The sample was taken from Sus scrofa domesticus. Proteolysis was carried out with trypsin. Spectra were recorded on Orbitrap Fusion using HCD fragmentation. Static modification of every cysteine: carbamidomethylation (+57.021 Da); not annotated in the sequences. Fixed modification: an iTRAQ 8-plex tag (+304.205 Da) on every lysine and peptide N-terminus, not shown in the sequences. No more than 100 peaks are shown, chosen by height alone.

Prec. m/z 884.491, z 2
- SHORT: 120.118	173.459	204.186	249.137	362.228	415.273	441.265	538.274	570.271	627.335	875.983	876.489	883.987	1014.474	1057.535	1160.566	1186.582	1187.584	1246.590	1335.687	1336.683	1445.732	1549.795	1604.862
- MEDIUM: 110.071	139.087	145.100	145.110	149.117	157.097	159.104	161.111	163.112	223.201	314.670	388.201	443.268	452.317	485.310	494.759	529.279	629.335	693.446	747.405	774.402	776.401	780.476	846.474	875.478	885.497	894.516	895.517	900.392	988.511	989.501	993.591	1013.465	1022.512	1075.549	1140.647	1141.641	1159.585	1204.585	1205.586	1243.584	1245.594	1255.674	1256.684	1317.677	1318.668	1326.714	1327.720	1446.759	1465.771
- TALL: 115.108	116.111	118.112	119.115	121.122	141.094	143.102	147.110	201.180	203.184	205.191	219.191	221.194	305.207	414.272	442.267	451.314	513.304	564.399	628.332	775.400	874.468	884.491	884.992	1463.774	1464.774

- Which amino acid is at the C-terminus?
  Lysine, K.

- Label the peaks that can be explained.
  451.314 [y1 +K], 564.399 [y2 +L], 693.446 [y3 +E], 780.476 [y4 +S], 894.516 [y5 +N], 993.591 [y6 +V], 1140.647 [y7 +F], 1255.674 [y8 +D], 1326.714 [y9 +A], 442.267 [b1 +H], 513.304 [b2 +A], 628.332 [b3 +D], 775.400 [b4 +F], 874.468 [b5 +V], 988.511 [b6 +N], 494.759 [b6 2+], 1075.549 [b7 +S], 538.274 [b7 2+], 1204.585 [b8 +E], 1317.677 [b9 +L], 1057.535 [b7-H2O], 529.279 [b7-H2O 2+], 1186.582 [b8-H2O], 414.272 [a1], 485.310 [a2], 747.405 [a4], 846.474 [a5], 884.491 [precursor 2+], 110.071 [immonium H], 115.108 [tag reporter], 116.111 [tag reporter], 118.112 [tag reporter], 119.115 [tag reporter], 120.118 [tag reporter], 121.122 [tag reporter], 415.273 [a1 isotope], 443.268 [b1 isotope], 452.317 [y1 isotope], 629.335 [b3 isotope], 776.401 [b4 isotope], 875.478 [b5 isotope], 876.489 [b5 2nd isotope], 884.992 [precursor 2+ isotope], 885.497 [precursor 2+ 2nd isotope], 895.517 [y5 isotope], 1141.641 [y7 isotope], 1187.584 [b8-H2O isotope], 1205.586 [b8 isotope], 1256.684 [y8 isotope], 1327.720 [y9 isotope]

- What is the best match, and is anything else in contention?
    HADFVNSELK [99%]